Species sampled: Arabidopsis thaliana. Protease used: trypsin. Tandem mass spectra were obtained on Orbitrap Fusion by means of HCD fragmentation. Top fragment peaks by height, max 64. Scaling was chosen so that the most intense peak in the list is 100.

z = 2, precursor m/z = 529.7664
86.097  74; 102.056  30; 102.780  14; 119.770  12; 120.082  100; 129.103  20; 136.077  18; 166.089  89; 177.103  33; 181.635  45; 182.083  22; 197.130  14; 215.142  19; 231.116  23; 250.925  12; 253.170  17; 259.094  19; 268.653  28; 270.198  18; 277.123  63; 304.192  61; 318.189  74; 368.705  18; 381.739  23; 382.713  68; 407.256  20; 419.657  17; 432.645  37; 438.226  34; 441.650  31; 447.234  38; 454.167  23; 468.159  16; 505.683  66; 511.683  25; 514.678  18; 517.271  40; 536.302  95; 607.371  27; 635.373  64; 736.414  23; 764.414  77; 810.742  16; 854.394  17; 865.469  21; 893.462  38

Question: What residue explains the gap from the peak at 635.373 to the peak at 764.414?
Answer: With a residue mass of 129.043, glutamate (E) matches the gap of 129.041.

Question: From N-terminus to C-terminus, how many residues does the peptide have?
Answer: It has 8 residues.

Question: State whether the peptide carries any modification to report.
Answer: Nope.

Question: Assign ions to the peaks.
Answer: imm. L/I 86.097; imm. E 102.056; imm. F 120.082; y1 166.089; b2-NH3 253.170; b4++ 268.653; b2 270.198; y2-H2O 277.123; b5++ 318.189; b6++ 382.713; b3 407.256; b7-H2O++ 438.226; b7++ 447.234; b4 536.302; b5 635.373; b6 764.414; a7 865.469; b7 893.462

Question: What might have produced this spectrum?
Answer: LRHEVEEF, 98%

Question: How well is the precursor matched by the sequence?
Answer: By calculation the m/z is 529.7669, which means an error of -1.0 ppm.